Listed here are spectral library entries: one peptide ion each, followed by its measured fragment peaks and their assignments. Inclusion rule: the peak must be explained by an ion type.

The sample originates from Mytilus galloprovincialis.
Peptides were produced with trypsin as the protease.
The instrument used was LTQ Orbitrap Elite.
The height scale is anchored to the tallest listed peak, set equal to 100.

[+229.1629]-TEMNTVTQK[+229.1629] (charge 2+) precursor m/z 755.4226
<peaks>
230.170[100.0] tag ion
303.223[16.0] a1
331.219[17.6] b1
376.277[22.4] y1
432.265[26.1] a2
460.259[33.1] b2
504.333[27.1] y2
591.303[10.3] b3
605.383[27.8] y3
705.346[29.7] b4
778.393[30.1] a5
788.381[14.4] b5-H2O
806.395[47.0] b5
887.453[10.6] b6-H2O
905.462[15.2] b6
</peaks>
Assignment confidence: 99%

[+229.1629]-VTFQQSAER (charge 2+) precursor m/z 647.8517
<peaks>
101.071[14.3] Q immonium
102.055[5.4] E immonium
112.087[4.3] R-NH3 immonium
120.081[14.9] F immonium
158.092[13.0] y1-NH3
175.119[72.2] y1
230.170[100.0] tag ion
287.134[11.3] y2-NH3
301.243[33.0] a1
304.161[6.5] y2
329.239[30.3] b1
358.172[4.3] y3-NH3
375.199[8.9] y3
377.182[11.0] internal-TFQ
404.194[3.7] internal-FQQ
415.197[4.4] internal-QQSA
430.286[41.0] b2
462.230[9.4] y4
505.239[4.0] internal-TFQQ
549.359[14.5] a3
559.346[5.8] b3-H2O
573.262[9.9] y5-NH3
577.355[39.2] b3
590.290[7.8] y5
677.417[12.7] a4
705.413[37.6] b4
718.347[10.5] y6
833.472[15.3] b5
865.413[24.8] y7
892.515[6.9] a6
920.503[6.1] b6
966.464[46.6] y8
</peaks>
Assignment confidence: 99%

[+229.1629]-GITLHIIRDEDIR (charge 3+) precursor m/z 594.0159
<peaks>
110.071[65.0] H immonium
158.093[6.8] y1-NH3
175.119[37.5] y1
230.170[20.9] tag ion
271.177[6.4] y2-NH3
287.192[9.2] b1
288.203[100.0] y2
352.198[2.6] internal-TLH
372.281[4.5] a2
400.277[9.2] b2
473.330[3.9] a3
501.323[30.7] b3
532.274[5.7] y4
586.413[9.0] a4
596.396[4.6] b4-H2O
614.407[42.6] b4
629.287[3.9] y5-H2O
647.295[4.7] y5
723.468[4.0] a5
751.464[4.6] b5
786.372[5.0] y6-NH3
899.457[11.8] y7-NH3
1012.539[18.1] y8-NH3
1149.600[5.3] y9-NH3
1363.731[4.0] y11-NH3
</peaks>
Assignment confidence: 99%

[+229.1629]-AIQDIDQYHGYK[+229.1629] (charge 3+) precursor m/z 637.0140
<peaks>
101.070[8.9] Q immonium
110.071[100.0] H immonium
136.076[30.0] Y immonium
167.093[13.4] internal-HG-CO
195.088[5.1] internal-HG
201.124[10.4] internal-DI-CO
229.119[5.6] internal-DI
230.170[40.2] tag ion
244.093[9.0] internal-QD
273.213[14.3] a1
301.209[15.6] b1
357.176[6.1] internal-IQD
376.275[28.8] y1
386.298[9.3] a2
414.292[23.8] b2
539.340[10.2] y2
542.351[14.6] b3
596.360[81.6] y3
657.377[86.8] b4
733.421[26.1] y4
770.460[15.3] b5
885.490[50.4] b6
1013.546[13.8] b7
</peaks>
Assignment confidence: 99%

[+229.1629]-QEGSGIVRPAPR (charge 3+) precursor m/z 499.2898
<peaks>
175.119[29.3] y1
230.170[60.9] tag ion
255.145[41.7] y2-NH3
272.172[20.6] y2
358.228[27.0] b1
440.261[100.0] y4
459.274[14.3] a2
487.270[14.3] b2
579.339[27.5] y5-NH3
678.402[32.4] y6-NH3
688.346[89.3] b5
773.435[20.5] a6
801.431[45.6] b6
992.559[22.3] y10-NH3
1121.599[20.9] y11-NH3
</peaks>
Assignment confidence: 99%